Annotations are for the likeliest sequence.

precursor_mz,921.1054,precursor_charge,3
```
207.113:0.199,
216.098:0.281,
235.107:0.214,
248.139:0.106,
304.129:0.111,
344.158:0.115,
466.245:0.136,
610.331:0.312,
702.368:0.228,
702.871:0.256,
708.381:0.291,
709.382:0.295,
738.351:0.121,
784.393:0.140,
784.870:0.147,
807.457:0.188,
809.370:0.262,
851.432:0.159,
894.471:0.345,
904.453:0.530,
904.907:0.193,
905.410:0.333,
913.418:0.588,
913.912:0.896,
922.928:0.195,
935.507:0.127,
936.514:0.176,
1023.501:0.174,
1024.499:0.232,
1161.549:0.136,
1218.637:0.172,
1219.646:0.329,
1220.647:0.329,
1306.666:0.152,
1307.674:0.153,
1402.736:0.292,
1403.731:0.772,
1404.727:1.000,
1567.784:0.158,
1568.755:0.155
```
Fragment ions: 466.245 y3, 708.381 y5, 807.457 y6, 935.507 y7, 1218.637 y9, 1402.736 y11, 235.107 b2, 304.129 b3-H2O, 207.113 a2
Peptide candidates:
- FSSQSQSTGGQTYPSPWQVGK[+57.0215]QYR [40%]
- another sequence or form [60%]

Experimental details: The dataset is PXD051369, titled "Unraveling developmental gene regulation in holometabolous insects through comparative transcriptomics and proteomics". Taxon: Bombyx mori. Protease used: trypsin. Setup: Orbitrap Exploris 480, HCD.